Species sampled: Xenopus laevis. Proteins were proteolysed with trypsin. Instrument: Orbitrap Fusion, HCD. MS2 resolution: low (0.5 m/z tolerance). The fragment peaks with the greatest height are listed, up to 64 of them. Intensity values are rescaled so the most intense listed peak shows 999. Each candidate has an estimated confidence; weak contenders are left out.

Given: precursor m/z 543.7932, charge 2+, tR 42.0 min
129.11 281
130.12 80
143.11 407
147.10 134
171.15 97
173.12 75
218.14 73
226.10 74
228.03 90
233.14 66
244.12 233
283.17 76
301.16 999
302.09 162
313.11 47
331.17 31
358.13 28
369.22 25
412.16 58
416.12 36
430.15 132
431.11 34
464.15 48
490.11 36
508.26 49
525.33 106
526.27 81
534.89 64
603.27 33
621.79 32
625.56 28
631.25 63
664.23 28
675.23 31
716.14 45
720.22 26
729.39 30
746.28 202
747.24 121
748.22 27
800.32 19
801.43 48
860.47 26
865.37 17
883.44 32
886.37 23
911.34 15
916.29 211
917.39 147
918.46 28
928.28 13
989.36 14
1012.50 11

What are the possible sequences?
GLGLDENGIAK (99%)

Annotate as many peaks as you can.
{"129.11": "y1-H2O", "143.11": "a2", "147.10": "y1", "171.15": "b2", "218.14": "y2", "228.03": "b3", "331.17": "y3", "430.15": "y8²⁺", "534.89": "p-H2O²⁺", "631.25": "y6", "729.39": "y7-NH3", "746.28": "y7", "747.24": "y7 13C", "916.29": "y9", "917.39": "y9 13C", "1012.50": "y10-NH3"}

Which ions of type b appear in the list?
b2 and b3.

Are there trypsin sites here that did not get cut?
Missed cleavages: none.